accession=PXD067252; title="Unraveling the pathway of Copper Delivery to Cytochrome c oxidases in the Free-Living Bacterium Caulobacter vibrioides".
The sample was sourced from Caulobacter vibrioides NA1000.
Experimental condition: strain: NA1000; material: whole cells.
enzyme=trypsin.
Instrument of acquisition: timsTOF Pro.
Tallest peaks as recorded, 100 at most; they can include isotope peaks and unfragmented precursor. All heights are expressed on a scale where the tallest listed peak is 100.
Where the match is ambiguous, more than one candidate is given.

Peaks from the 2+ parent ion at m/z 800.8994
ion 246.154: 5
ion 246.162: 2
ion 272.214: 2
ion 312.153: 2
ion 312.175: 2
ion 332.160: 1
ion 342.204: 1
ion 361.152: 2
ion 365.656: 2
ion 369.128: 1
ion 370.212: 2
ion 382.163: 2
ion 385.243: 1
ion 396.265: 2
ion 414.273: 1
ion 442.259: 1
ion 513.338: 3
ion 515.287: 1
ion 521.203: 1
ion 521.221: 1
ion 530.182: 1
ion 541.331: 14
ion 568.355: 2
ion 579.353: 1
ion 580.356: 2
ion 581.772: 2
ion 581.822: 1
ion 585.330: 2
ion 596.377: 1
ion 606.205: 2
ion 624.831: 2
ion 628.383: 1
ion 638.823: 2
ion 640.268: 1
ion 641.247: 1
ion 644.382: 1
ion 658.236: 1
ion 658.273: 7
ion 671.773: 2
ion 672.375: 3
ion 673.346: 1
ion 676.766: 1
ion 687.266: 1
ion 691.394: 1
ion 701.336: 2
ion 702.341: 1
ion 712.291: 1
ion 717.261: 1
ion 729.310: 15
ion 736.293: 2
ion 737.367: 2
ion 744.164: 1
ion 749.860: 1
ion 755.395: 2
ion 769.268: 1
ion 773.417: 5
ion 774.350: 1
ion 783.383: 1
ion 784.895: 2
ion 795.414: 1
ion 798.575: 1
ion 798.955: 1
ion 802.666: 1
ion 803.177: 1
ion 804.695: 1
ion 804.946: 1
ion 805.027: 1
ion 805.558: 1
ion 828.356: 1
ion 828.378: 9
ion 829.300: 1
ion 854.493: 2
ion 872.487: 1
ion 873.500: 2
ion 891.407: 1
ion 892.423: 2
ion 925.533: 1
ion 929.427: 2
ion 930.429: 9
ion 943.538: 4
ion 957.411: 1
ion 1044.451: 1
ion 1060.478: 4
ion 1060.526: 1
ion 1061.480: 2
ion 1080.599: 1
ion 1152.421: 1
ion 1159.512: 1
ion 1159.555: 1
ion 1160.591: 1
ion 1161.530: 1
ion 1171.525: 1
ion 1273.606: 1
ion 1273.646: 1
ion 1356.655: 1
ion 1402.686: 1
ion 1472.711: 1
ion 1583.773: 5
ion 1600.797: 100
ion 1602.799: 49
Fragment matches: 246.154 y2, 312.153 b3-17, 342.204 int ELV, 414.273 a4, 442.259 b4, 513.338 a5, 521.221 y4, 541.331 b5, 640.268 y5-18, 641.247 y5-17, 644.382 a6, 658.273 y5, 672.375 b6, 701.336 y12^2+, 712.291 y6-17, 729.310 y6, 773.417 b7, 828.378 y7, 854.493 b8-18, 872.487 b8, 925.533 b9-18, 929.427 y8, 943.538 b9, 1060.478 y9, 1061.480 y9 iso1, 1080.599 b10, 1159.555 y10, 1472.711 y13, 1600.797 parent
Possible identities:
1) KAELVMTVAHC(cam)DAR - confident, 99%
Chemical formula: C66H113N21O21S2
Monoisotopic mass: 1599.7861 Da
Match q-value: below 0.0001
Precursor neutral mass: 1599.784 Da
Stretches of unproven order: E3-L4, C11-D12, A13-R14